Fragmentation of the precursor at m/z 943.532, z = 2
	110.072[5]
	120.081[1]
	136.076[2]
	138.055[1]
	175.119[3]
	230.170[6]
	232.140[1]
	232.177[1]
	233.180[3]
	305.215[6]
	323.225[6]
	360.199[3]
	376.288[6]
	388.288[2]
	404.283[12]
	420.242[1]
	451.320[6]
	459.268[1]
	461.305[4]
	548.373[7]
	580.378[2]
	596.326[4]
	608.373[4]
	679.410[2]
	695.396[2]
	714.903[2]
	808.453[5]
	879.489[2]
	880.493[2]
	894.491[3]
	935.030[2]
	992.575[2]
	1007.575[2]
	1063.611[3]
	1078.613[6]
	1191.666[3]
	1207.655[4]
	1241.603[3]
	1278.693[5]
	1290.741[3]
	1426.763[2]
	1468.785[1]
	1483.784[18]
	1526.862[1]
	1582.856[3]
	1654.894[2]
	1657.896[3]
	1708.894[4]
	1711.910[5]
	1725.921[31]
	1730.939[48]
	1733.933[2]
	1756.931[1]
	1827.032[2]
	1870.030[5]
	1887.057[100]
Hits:
1) [TMTpro]-VGFAEALAQVHVQGR (prob. 99%)
Chemical formula: C78[13C]7H137N23[15N]2O23; Calculated mass: 1885.0495 Da; Intensity explained: 27%; Cleavages seen: 14 of 14; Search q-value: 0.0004; Protein's organism: Python bivittatus; Precursor neutral mass: 1885.049 Da; Order not fixed by the main ion series: none
Marked peaks: y1 +R = 175.119 | y2 +G = 232.140 | y3 +Q = 360.199 | y4 +V = 459.268 | y5 +H = 596.326 | y6 +V = 695.396 | y8 +AQ = 894.491 | y9 +L = 1007.575 | y10 +A = 1078.613 | y11 +E = 1207.655 | y12 +A = 1278.693 | b1 +[TMTpro]-V = 404.283 | b2 +G = 461.305 | b3 +F = 608.373 | b4 +A = 679.410 | b5 +E = 808.453 | b6 +A = 879.489 | b7 +L = 992.575 | b8 +A = 1063.611 | b9 +Q = 1191.666 | b10 +V = 1290.741 | b12 +HV = 1526.862 | a1 = 376.288 | a3 = 580.378 | immonium H = 110.072 | immonium F = 120.081 | cleaved tag = 305.215 | b6 iso1 = 880.493

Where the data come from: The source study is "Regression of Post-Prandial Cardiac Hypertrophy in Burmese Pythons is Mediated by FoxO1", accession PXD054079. Organism(s): Python bivittatus. Sample details: material: heart ventricle tissue; mixed: pooled feeding timepoints (TMT multiplex). Proteolysis was carried out with trypsin. Data acquired on Q Exactive HF-X. Fragment m/z values are singly charged equivalents where a charge could be assigned, and as recorded otherwise.